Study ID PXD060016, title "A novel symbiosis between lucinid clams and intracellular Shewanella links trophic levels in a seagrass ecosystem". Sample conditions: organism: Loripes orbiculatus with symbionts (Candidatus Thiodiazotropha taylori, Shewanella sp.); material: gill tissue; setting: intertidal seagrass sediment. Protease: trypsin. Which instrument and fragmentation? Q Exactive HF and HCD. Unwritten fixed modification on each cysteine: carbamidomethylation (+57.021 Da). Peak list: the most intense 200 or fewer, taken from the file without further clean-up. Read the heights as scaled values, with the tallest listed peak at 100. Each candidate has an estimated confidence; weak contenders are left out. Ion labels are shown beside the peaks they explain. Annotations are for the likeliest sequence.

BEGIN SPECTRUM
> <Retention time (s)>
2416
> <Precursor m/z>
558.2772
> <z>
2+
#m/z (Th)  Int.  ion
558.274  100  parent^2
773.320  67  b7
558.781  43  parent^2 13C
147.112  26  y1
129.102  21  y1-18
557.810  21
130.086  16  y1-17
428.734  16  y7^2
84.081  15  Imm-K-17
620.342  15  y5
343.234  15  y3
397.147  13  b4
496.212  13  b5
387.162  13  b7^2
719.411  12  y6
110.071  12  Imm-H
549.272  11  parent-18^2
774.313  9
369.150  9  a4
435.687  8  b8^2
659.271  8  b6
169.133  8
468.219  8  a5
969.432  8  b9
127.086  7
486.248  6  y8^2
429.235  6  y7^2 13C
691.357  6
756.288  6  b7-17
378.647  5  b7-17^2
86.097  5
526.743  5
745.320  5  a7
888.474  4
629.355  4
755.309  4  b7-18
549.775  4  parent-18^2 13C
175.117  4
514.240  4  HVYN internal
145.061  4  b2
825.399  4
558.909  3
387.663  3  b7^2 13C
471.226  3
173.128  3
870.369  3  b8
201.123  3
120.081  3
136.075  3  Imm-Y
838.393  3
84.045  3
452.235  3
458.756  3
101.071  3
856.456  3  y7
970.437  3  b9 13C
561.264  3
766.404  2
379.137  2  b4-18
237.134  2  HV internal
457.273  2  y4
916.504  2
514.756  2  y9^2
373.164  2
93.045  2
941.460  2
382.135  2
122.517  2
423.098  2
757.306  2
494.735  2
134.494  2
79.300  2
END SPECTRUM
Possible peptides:
* SGDHVYNPVK | 99%
PTMs: none | Elemental formula: C49H74N14O16 | Precursor mass error: -0.8 ppm | Share of listed intensity explained: 80% | From protein: Elongation factor G (fusA, A0A9E4KEP1) | Residues: 345-354 | Measured neutral mass: 1114.540 Da | Order not shown by the fragments: none